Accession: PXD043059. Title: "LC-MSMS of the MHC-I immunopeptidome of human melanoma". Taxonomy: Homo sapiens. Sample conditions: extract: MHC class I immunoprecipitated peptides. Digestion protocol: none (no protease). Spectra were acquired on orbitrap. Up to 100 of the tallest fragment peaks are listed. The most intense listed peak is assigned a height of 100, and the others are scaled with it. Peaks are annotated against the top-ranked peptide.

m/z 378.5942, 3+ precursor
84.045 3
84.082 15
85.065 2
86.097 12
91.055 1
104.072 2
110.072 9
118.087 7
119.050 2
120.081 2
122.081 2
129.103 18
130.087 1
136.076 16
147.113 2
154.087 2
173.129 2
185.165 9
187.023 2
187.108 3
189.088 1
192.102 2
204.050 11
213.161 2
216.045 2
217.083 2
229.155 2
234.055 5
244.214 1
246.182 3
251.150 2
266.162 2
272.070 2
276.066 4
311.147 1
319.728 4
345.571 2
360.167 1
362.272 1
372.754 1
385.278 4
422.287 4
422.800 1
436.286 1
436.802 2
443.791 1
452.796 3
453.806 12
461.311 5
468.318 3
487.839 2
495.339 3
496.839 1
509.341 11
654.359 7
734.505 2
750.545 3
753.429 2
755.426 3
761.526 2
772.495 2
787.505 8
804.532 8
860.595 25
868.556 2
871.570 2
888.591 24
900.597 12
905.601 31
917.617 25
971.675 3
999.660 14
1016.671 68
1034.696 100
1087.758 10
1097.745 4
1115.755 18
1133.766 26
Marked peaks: 118.087 (y1 +V) | 246.182 (y2 +K) | 461.311 (y7 2+) | 1034.696 (y8 +L) | 345.571 (y8 3+) | 213.161 (b2 +VL) | 319.728 (b5 2+ +IRR) | 888.591 (b7 +IH) | 229.155 (y2-NH3) | 452.796 (y7-NH3 2+) | 509.341 (y8-NH3 2+) | 734.505 (b6-NH3) | 871.570 (b7-NH3) | 436.286 (b7-NH3 2+) | 999.660 (b8-NH3) | 185.165 (a2) | 860.595 (a7) | 1133.766 (precursor) | 251.150 (int. IH) | 266.162 (int. HK) | 84.082 (immonium K-NH3) | 86.097 (immonium L/I) | 110.072 (immonium H)
Rank 1: VLIRRIHKV [0.99]
Monoisotopic mass: 1132.7557 Da
Precursor error: +4.5 ppm
Intensity explained: 46%
Bonds covered: 5 of 8
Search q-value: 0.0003
Source protein: Sorting nexin-14 (SNX14, Q9Y5W7)
Location: 176-184
Protein's organism: Homo sapiens